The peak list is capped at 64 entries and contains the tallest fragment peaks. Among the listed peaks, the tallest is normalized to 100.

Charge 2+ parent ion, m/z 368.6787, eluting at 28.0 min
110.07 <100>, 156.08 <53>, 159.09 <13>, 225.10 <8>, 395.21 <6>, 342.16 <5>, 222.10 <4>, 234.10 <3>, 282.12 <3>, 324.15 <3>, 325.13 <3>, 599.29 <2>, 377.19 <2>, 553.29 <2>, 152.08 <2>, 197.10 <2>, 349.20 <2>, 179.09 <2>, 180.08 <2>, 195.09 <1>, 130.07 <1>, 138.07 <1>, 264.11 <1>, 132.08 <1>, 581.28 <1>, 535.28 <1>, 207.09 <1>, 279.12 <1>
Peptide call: HSGLWH
Match confidence: 98%
Next best: nothing close
PTMs: none
Theoretical neutral mass: 735.3453 Da
Mass error: -3.3 ppm
Intensity explained: 90%
From protein: Torsin-1B (TOR1B, O14657)
Position in protein: 256-261
Organism: Homo sapiens
Measured neutral mass: 735.343 Da
Residues the ladder does not order: none
Marked peaks: 110.07 is imm(H) | 156.08 is y1 | 159.09 is imm(W) | 225.10 is b2 | 395.21 is b4 | 342.16 is y2 | 282.12 is b3 | 324.15 is y2-H2O | 599.29 is y5 | 377.19 is b4-H2O | 553.29 is a5 | 197.10 is a2 | 138.07 is y1-H2O | 264.11 is b3-H2O | 581.28 is b5 | 207.09 is b2-H2O

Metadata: Sample source (organism): Homo sapiens. Fragmentation | HCD.